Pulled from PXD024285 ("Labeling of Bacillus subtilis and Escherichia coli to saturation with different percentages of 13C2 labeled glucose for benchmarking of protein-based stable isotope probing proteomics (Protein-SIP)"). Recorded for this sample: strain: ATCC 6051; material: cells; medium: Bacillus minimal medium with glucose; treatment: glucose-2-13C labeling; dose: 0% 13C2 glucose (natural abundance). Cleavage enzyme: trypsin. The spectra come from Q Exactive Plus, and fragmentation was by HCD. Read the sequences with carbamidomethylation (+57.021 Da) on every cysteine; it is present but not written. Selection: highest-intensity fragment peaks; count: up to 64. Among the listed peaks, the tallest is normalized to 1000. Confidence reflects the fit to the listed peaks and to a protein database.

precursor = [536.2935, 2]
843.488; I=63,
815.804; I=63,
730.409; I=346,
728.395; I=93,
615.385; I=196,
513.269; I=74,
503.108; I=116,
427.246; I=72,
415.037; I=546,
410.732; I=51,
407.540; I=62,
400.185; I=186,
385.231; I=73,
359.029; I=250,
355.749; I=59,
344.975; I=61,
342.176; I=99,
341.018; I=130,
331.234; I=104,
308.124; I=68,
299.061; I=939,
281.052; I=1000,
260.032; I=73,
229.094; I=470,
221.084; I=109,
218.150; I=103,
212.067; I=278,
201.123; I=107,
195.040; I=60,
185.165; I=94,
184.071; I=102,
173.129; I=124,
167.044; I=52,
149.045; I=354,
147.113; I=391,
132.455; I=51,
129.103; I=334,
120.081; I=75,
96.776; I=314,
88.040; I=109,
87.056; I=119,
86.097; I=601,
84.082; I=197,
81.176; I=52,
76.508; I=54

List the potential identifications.
#1 NNLDANVIAK 99%

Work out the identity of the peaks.
Imm-L/I at 86.10; b2 at 229.09; y1 at 147.11; y7 at 730.41; y1-H2O at 129.10; b2-NH3 at 212.07; Imm-K-NH3 at 84.08; y6 at 615.39; internal-DANV at 400.19; a1 at 87.06; Imm-D at 88.04; y2-NH3 at 201.12; y3 at 331.23; y2 at 218.15; b3 at 342.18; y8 at 843.49

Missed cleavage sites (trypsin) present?
It has none.

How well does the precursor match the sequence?
Error in ppm: +0.4 (calculated m/z 536.2933).

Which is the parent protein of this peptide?
Arginine biosynthesis bifunctional protein ArgJ (argJ, P36843, Bacillus subtilis), residues 294 to 303.